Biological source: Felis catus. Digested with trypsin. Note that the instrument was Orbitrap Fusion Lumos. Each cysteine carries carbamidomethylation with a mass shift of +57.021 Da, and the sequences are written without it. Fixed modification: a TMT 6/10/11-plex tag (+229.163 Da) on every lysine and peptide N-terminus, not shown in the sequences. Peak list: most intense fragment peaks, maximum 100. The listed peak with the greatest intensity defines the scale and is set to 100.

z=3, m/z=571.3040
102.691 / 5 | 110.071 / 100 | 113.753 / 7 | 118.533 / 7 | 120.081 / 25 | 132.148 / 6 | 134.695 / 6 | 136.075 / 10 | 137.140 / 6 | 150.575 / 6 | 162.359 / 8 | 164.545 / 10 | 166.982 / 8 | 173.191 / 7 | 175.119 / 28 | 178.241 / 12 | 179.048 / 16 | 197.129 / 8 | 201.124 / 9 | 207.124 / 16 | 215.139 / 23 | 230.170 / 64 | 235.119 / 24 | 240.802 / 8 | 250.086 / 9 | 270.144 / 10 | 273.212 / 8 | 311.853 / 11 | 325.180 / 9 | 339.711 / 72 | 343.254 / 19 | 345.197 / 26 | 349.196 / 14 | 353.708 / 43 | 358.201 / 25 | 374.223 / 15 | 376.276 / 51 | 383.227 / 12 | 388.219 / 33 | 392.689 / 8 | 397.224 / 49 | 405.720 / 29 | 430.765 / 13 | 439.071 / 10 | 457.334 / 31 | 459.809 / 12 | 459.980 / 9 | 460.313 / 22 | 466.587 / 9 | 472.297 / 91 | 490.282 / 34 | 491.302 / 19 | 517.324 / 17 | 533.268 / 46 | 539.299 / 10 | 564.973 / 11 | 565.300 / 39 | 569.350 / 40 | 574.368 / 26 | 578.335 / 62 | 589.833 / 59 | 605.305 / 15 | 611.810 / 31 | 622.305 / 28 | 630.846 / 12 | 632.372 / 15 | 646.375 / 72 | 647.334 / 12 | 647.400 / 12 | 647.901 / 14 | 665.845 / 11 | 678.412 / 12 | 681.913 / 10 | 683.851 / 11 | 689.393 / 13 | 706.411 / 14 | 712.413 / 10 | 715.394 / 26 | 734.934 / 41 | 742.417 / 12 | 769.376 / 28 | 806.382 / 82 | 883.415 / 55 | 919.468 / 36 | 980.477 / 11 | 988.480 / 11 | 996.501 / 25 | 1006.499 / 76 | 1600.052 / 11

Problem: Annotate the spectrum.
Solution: y1 +R at 175.119, y4 +ALM at 490.282, y5 +D at 605.305, y7 +SN at 806.382, y8 +L at 919.468, y9 +S at 1006.499, b1 +L at 343.254, b2 +E at 472.297, b3 +P at 569.350, b4 +H at 706.411, b4++ at 353.708, b5++ +S at 397.224, b9++ at 611.810, b10++ +A at 647.334, y9-H2O at 988.480, b5-H2O++ at 388.219, a4 at 678.412, precursor-H2O+++ at 565.300, Imm-H at 110.071, whole tag at 230.170

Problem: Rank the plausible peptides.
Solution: LEPHSLSNDALMR (0.99)

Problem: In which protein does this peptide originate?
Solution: Direct IAP-binding protein with low pI (DIABLO, A0ABI8AHJ3), residues 61 to 73.

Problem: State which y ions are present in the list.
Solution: y1, y4, y5, y7, y8 and y9.

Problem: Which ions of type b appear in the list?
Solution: b1, b2, b3, b4, b5, b9 and b10.

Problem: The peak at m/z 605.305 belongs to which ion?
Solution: The ion observed at m/z 605.305 is y5. It represents the last 5 residues (DALMR), charge 1+.